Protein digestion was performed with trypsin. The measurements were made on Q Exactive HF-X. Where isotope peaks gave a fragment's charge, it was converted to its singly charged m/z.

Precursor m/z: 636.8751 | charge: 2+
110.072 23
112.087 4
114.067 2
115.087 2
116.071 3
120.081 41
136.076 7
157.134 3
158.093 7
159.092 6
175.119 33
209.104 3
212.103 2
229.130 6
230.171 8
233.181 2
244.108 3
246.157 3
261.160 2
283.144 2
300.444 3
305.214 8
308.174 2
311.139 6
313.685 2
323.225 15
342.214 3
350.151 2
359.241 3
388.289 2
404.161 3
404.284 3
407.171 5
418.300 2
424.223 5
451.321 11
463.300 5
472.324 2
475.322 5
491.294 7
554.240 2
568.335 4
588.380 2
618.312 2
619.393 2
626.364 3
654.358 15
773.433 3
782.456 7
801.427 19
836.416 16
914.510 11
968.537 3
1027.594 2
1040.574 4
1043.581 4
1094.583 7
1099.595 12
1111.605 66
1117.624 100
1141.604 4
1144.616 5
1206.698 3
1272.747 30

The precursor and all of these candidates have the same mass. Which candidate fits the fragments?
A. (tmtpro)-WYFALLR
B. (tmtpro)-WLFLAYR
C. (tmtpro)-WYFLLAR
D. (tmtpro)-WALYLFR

(C)

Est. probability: 99%
Annotation:
immonium R-NH3 112.087
immonium F 120.081
immonium Y 136.076
y1-NH3 158.093
immonium W 159.092
y1 175.119
y2-NH3 229.130
y2 246.157
intact tag 305.214
y3-NH3 342.214
y3 359.241
YFL internal 424.223
a1 463.300
y4 472.324
b1 491.294
y5 619.393
a2 626.364
b2 654.358
a3 773.433
y6 782.456
b3 801.427
b4 914.510
b5 1027.594
parent 1272.747